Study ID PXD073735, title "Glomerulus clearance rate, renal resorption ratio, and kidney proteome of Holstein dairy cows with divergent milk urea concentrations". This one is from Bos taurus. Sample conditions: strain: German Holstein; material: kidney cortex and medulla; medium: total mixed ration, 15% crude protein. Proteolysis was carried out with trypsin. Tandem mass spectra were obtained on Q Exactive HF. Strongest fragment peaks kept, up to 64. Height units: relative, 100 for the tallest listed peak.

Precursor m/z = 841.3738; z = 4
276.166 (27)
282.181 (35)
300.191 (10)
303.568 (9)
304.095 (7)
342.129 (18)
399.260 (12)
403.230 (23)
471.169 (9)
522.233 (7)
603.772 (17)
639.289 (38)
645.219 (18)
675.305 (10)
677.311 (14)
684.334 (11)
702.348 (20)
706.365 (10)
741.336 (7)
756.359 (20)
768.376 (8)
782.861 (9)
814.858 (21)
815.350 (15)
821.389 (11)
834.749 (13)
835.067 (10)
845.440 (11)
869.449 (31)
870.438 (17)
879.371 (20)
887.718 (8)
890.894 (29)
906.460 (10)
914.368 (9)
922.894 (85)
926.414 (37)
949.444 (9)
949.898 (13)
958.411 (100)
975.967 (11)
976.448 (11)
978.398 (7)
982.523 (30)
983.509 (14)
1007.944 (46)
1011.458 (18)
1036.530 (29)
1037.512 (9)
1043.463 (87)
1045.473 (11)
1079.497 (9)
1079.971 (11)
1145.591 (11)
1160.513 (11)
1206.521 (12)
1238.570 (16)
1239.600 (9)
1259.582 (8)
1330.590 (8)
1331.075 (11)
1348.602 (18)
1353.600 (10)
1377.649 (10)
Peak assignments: 276.166 = y2, 282.181 = b3-H2O, 300.191 = b3, 304.095 = int. C(+71.04)E, 342.129 = int. PED, 399.260 = b4, 471.169 = int. EPED, 677.311 = y12^2, 684.334 = b6-H2O, 702.348 = b6, 706.365 = y6, 741.336 = y13^2, 782.861 = y14-CH4SO^2, 814.858 = y14^2, 821.389 = y7, 879.371 = y15^2, 887.718 = y24^3, 890.894 = y16-CH4SO^2, 914.368 = y16-NH3^2, 922.894 = y16^2, 926.414 = y17-CH4SO^2, 949.898 = y17-NH3^2, 958.411 = y17^2, 1007.944 = y18^2, 1036.530 = y9, 1043.463 = b9, 1160.513 = y21^2, 1206.521 = b10, 1238.570 = y11, 1330.590 = b12-H2O, 1331.075 = y24^2, 1348.602 = b12, 1353.600 = y12
Assignment: VTVVC(+71.04)EPEDYAAVASEM(+15.99)QDSDSKDTSLETR (99%)
Chemical formula: C137H220N36O58S2; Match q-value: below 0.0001; Taxon: Bos taurus; Precursor neutral mass: 3361.466 Da; Order not shown by the fragments: V1-V3, C5-E6, P7-D9, S20-D21, S22-K23, T25-E28, T29-R30